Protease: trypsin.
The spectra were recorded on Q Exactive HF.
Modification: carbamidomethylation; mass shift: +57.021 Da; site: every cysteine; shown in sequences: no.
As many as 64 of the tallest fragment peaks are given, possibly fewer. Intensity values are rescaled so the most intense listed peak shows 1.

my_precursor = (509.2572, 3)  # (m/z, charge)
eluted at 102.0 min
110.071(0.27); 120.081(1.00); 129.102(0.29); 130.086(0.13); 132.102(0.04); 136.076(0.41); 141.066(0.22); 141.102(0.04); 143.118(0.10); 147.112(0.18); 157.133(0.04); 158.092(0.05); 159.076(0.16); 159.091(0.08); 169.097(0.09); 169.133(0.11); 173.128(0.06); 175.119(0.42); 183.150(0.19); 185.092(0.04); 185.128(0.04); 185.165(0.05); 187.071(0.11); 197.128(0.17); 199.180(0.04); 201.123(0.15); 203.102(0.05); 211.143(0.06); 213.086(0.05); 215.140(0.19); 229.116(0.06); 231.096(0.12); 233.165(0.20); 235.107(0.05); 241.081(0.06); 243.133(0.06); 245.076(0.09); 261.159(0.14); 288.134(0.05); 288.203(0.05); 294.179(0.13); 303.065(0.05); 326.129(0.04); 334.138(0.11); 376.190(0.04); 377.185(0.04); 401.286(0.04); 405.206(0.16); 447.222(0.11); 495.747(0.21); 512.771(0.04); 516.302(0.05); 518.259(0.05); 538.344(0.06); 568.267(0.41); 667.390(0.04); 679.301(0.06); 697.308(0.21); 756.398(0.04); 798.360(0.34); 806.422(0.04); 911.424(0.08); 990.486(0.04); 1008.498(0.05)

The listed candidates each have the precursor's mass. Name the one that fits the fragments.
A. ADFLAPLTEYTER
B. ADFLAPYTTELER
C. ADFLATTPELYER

Select A (ADFLAPLTEYTER).

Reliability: 0.99
Fragment annotation:
imm(F): 120.081
imm(Y): 136.076
internal AP-CO: 141.102
internal LA-CO: 157.133
y1-NH3: 158.092
a2: 159.076
internal AP: 169.097
y1: 175.119
internal PL-CO: 183.150
internal LA: 185.128
b2: 187.071
internal LT-H2O: 197.128
internal TE-CO: 203.102
internal PL: 211.143
internal TE-H2O: 213.086
internal LT: 215.140
internal TE: 231.096
internal FL-CO: 233.165
internal FL: 261.159
b3: 334.138
y3: 405.206
b4: 447.222
y8-H2O^2: 495.747
b5: 518.259
y4: 568.267
y5-H2O: 679.301
y5: 697.308
y6: 798.360
y8-H2O: 990.486
y8: 1008.498